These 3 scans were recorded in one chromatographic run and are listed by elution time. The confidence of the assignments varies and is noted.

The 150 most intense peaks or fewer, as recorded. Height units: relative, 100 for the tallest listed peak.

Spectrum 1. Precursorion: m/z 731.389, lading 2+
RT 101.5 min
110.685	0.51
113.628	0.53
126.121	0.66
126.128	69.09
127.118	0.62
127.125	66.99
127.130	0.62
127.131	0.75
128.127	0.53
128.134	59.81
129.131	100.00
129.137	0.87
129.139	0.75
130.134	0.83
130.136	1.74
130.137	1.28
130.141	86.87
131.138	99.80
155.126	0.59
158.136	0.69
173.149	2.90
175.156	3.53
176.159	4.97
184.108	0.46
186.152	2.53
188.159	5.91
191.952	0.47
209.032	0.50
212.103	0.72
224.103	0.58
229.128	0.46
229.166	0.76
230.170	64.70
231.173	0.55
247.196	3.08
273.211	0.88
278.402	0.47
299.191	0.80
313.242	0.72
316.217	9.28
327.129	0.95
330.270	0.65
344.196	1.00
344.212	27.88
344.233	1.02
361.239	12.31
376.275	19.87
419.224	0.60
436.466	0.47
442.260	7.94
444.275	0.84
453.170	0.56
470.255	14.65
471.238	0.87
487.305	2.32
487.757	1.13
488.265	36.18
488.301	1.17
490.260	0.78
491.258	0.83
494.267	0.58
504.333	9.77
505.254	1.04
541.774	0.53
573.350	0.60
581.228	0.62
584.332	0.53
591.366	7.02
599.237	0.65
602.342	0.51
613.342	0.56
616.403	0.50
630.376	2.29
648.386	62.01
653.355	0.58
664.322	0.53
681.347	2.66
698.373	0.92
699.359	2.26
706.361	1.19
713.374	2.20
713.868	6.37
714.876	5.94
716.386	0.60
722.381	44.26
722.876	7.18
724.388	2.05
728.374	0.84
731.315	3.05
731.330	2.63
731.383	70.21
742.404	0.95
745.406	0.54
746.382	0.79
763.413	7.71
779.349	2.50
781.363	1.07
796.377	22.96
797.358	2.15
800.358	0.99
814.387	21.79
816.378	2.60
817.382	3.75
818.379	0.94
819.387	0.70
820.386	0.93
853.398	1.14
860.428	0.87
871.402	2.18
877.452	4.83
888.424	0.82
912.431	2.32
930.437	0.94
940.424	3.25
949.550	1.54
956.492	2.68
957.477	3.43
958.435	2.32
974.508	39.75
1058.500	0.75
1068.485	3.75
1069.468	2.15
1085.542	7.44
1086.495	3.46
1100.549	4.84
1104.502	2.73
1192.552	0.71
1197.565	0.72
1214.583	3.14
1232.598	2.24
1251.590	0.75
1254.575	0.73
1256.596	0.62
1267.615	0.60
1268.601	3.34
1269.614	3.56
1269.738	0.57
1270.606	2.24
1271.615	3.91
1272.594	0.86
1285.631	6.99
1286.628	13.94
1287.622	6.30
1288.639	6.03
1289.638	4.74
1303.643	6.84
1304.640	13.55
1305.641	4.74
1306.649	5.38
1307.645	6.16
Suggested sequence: no reliable match

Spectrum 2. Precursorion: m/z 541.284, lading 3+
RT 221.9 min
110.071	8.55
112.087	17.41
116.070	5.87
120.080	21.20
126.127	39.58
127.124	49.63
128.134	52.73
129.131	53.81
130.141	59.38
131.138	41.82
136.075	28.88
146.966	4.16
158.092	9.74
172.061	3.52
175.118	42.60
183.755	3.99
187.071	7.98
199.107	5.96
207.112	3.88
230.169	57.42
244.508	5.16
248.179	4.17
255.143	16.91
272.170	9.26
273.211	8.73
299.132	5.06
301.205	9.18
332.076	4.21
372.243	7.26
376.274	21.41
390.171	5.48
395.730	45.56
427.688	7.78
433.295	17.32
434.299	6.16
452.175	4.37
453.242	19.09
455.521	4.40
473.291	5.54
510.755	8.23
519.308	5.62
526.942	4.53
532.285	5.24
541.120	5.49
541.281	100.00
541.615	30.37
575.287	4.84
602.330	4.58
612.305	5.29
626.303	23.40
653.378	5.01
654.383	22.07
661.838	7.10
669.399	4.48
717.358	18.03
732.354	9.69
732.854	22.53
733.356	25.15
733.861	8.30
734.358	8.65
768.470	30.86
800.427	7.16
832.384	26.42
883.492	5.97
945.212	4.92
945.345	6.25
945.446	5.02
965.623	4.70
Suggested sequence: (tmt)-AATEDDVVAQVPR and a sodium ion in place of a proton (+21.982 Da), position not fixed by the fragments
Reliability: 90%
Matched peaks:
ion	m/z
imm. R-NH3	112.087
tag reporter	126.127
tag reporter	127.124
tag reporter	128.134
tag reporter	129.131
tag reporter	130.141
tag reporter	131.138
y1-NH3	158.092
y1	175.118
cleaved tag	230.169
y2-NH3	255.143
y2	272.170
a1	273.211
b1	301.205
b2	372.243
y8²⁺	453.242
b3	473.291
y9²⁺	510.755
precursor³⁺	541.281
precursor³⁺ M+1	541.615
b4	602.330
y6	669.399
b5	717.358
y7	768.470

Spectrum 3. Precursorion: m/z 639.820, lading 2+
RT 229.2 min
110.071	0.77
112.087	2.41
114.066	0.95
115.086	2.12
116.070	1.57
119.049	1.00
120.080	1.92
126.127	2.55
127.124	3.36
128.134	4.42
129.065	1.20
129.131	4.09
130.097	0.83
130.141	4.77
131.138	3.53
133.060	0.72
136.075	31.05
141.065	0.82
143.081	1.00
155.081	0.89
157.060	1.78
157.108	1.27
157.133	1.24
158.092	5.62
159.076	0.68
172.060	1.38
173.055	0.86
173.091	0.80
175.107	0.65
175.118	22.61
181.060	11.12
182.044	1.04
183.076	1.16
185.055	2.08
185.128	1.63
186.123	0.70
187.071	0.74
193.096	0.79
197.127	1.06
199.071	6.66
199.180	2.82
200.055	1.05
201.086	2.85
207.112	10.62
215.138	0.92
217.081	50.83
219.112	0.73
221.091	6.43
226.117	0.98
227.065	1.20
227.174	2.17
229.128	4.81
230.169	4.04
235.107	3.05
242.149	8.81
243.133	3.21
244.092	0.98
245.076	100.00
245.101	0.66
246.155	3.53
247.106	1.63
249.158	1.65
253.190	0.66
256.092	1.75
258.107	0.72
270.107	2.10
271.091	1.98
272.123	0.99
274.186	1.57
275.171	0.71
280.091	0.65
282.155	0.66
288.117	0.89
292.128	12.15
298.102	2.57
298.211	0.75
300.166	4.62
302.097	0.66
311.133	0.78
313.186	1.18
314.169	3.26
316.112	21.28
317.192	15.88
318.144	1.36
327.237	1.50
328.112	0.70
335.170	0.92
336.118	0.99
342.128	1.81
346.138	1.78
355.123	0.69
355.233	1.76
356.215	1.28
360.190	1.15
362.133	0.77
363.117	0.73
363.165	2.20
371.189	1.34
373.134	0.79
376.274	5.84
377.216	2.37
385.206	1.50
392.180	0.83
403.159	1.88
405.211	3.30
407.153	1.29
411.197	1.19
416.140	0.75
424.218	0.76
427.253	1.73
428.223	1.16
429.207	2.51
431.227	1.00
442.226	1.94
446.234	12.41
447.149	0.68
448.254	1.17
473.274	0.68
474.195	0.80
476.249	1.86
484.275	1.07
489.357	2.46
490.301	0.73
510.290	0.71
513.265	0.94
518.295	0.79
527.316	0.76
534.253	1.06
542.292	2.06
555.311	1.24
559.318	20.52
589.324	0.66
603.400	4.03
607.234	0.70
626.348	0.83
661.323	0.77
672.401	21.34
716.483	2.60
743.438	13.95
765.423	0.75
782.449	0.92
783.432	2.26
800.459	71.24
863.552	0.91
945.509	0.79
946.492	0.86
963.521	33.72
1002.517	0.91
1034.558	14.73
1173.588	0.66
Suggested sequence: DEAYGALIEAAR
Reliability: 99%
Matched peaks:
ion	m/z
imm. R-NH3	112.087
int(AA-CO)	115.086
tag reporter	126.127
tag reporter	127.124
tag reporter	128.134
int(GA)	129.065
tag reporter	129.131
tag reporter	130.141
tag reporter	131.138
imm. Y	136.075
int(AA)	143.081
y1-H2O	157.108
int(AL-CO)	157.133
y1-NH3	158.092
int(EA-CO)	173.091
y1	175.118
int(EA-H2O)	183.076
int(AL)	185.128
int(YG-CO)	193.096
int(LI-CO)	199.180
int(EA)	201.086
int(AY-CO)	207.112
int(IE-CO)	215.138
a2	217.081
int(YG)	221.091
b2-H2O	227.065
int(LI)	227.174
y2-NH3	229.128
int(AY)	235.107
int(GAL)	242.149
int(IE)	243.133
b2	245.076
y2	246.155
int(EAA)	272.123
a3	288.117
int(AYG)	292.128
b3-H2O	298.102
int(ALI)	298.211
y3-NH3	300.166
int(IEA)	314.169
b3	316.112
y3	317.192
int(GALI)	355.233
int(LIE)	356.215
int(AYGA)	363.165
int(IEAA)	385.206
int(YGAL)	405.211
int(ALIE)	427.253
y4-H2O	428.223
y4-NH3	429.207
y4	446.234
y5-NH3	542.292
y5	559.318
b6	607.234
y6	672.401
y7	743.438
y8-H2O	782.449
y8-NH3	783.432
y8	800.459
y9-H2O	945.509
y9-NH3	946.492
y9	963.521
y10	1034.558

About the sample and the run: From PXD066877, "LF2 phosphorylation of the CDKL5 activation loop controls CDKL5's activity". The material is from Chlamydomonas reinhardtii. The sample: method: TMT 6-plex, Q Exactive Plus. The sample was digested using trypsin. Fragmentation mode: HCD.